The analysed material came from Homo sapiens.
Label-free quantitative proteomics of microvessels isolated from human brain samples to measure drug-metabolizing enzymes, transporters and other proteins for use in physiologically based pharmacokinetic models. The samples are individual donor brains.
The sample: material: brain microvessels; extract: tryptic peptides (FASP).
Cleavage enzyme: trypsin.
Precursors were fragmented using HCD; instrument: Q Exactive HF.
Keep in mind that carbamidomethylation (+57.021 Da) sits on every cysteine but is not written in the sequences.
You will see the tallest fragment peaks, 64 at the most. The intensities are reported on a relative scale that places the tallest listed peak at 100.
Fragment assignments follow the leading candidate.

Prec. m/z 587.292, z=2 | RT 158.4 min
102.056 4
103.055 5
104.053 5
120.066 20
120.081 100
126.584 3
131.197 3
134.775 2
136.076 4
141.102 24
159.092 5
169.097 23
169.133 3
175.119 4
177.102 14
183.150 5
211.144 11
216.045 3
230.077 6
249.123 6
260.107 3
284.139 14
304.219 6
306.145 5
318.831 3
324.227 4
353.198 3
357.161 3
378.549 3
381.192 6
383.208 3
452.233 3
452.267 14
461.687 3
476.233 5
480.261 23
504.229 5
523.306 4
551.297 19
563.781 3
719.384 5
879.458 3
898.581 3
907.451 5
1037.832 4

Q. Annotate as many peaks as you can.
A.
- y1 +T, 120.066
- b2 +AP, 169.097
- b4 +PW, 452.233
- b5 +V, 551.297
- b7 +PA, 719.384
- b9 +MG, 907.451
- y1-H2O, 102.056
- y2-H2O, 249.123
- y3-H2O, 306.145
- a2, 141.102
- a5, 523.306
- a9, 879.458
- int(AMG), 260.107
- int(PW), 284.139
- int(PAMG), 357.161
- int(PPW), 381.192
- int(PWV), 383.208
- int(PPWV), 480.261
- int(PAMGF), 504.229
- imm(M), 104.053
- imm(F), 120.081
- imm(W), 159.092

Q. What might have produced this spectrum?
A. APPWVPAMGFT
How sure: 99%

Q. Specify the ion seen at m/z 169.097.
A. Peak m/z 169.097 -> b2: the first 2 residues (AP), charge 1+.

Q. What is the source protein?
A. Translocator protein (TSPO, P30536), residues 2 to 12.